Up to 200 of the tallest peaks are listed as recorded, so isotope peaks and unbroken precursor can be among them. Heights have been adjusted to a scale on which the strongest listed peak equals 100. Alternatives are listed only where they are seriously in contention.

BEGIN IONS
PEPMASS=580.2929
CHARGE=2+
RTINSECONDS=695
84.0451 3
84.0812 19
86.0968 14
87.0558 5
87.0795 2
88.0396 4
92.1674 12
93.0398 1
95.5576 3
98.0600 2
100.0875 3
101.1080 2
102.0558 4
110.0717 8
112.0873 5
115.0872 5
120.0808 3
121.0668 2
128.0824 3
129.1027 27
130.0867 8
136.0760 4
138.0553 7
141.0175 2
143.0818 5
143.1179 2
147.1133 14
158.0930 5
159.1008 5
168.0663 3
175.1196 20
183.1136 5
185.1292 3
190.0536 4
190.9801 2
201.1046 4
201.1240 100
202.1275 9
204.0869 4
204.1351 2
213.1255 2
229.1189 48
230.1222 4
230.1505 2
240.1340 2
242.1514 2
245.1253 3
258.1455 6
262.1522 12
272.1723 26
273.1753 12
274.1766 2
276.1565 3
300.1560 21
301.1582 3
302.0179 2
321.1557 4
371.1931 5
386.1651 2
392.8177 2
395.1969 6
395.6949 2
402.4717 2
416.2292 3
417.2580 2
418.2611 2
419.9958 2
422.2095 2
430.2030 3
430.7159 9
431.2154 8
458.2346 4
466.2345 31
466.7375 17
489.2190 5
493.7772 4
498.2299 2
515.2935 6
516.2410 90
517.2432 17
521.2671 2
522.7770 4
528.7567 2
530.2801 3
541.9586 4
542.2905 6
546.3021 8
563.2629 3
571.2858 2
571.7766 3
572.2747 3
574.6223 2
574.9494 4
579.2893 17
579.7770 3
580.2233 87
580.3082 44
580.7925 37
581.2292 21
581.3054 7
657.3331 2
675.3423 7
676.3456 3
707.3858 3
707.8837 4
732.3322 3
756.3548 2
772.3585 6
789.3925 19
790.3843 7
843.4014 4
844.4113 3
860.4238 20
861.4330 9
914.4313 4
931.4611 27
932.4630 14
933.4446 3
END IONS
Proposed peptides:
- DIAANEENRK | 0.99
Formula: C46H78N16O19; Precursor mass error: +7.2 ppm; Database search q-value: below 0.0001; Protein's organism: Mus musculus; Observed mass: 1158.571 Da; Stretches of unproven order: N8-R9
Explained peaks: 201.1240 [a2], 229.1189 [b2], 466.2345 [y8++], 931.4611 [y8], 129.1027 [y1-H2O], 300.1560 [b3], 860.4238 [y7], 789.3925 [y6], 84.0812 [K-NH3 immonium], 466.7375 [y8++ 13C], 932.4630 [y8 13C], 147.1133 [y1], 86.0968 [L/I immonium], 861.4330 [y7 13C], 202.1275 [a2 13C], 430.7159 [y7++], 130.0867 [y1-NH3], 431.2154 [y7++ 13C], 546.3021 [y4], 675.3423 [y5], 395.1969 [y6++], 772.3585 [y6-NH3], 143.0818 [internal-AA], 115.0872 [internal-AA-CO], 371.1931 [b4], 87.0558 [N immonium], 112.0873 [R-NH3 immonium], 914.4313 [y8-NH3], 230.1222 [b2 13C], 843.4014 [y7-NH3], 522.7770 [y9++], 88.0396 [a1], 102.0558 [E immonium], 676.3456 [y5 13C], 572.2747 [parent-NH3++ 13C], 571.7766 [parent-NH3++], 84.0451 [E-H2O immonium], 844.4113 [y7-NH3 13C], 301.1582 [b3 13C], 185.1292 [internal-IA], 571.2858 [parent-H2O++], 386.1651 [internal-AANE], 417.2580 [y3], 657.3331 [y5-H2O], 498.2299 [b9-H2O++], 101.1080 [K immonium], 395.6949 [y6++ 13C]

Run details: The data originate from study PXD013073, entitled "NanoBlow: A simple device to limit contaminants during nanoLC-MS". The biological source of the sample is Mus musculus. Conditions of this sample: material: brain tryptic digest; dose: 100 ng peptide injected. Proteins were subjected to digestion with trypsin. For these measurements the instrument was Q Exactive and fragmentation was done by HCD.